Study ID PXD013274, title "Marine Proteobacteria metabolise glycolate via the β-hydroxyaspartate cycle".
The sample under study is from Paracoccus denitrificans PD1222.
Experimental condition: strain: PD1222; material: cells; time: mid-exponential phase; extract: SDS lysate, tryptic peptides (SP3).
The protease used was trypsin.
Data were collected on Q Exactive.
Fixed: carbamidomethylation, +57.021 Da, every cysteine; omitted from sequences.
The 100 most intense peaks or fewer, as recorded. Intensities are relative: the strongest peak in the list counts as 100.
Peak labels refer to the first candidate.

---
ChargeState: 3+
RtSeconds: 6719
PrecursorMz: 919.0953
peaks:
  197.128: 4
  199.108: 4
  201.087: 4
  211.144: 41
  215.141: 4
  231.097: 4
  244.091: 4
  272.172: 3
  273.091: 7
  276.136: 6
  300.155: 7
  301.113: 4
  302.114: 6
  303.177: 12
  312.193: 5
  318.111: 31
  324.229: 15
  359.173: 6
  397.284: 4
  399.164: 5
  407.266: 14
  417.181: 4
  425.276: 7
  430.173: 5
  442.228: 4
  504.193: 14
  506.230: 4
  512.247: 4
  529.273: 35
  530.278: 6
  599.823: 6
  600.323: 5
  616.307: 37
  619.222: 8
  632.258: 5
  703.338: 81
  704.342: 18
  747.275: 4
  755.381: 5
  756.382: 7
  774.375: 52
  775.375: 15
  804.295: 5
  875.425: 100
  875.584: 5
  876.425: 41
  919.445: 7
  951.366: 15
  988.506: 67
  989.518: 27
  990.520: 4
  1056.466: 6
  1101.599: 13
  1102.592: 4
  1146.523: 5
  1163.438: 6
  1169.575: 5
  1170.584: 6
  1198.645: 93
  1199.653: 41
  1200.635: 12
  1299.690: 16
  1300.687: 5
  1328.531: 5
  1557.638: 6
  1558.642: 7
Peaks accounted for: [(197.128, "IT-H2O internal"), (199.108, "TP internal"), (211.144, "PI internal"), (215.141, "IT internal"), (231.097, "TE internal"), (244.091, "DQ internal"), (276.136, "FQ internal"), (301.113, "DQG internal"), (302.114, "WD internal"), (303.177, "y3"), (312.193, "TPI internal"), (318.111, "b3"), (324.229, "PII internal"), (425.276, "TPII internal"), (430.173, "WDQ internal"), (504.193, "b4"), (512.247, "y5-NH3"), (529.273, "y5"), (530.278, "y5 13C"), (599.823, "y12^2"), (600.323, "y12^2 13C"), (616.307, "y6"), (619.222, "b5"), (703.338, "y7"), (704.342, "y7 13C"), (747.275, "b6"), (774.375, "y8"), (775.375, "y8 13C"), (804.295, "b7"), (875.425, "y9"), (876.425, "y9 13C"), (951.366, "b8"), (988.506, "y10"), (989.518, "y10 13C"), (990.520, "y10 13C2"), (1101.599, "y11"), (1163.438, "b10-H2O"), (1198.645, "y12"), (1199.653, "y12 13C"), (1299.690, "y13"), (1300.687, "y13 13C"), (1328.531, "b11"), (1557.638, "b13"), (1558.642, "b13 13C")]
Interpretation: DAMWDQGFTEFQTPIITASSPEGAR [confident]
Modified residues: none; Elemental formula: C121H179N31O41S; Calculated monoisotopic mass: 2754.2595 Da; Error: +1.6 ppm; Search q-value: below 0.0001; Source protein: Aspartate--tRNA(Asp/Asn) ligase (aspS, A1B431); Location: 154-178; Species: Paracoccus denitrificans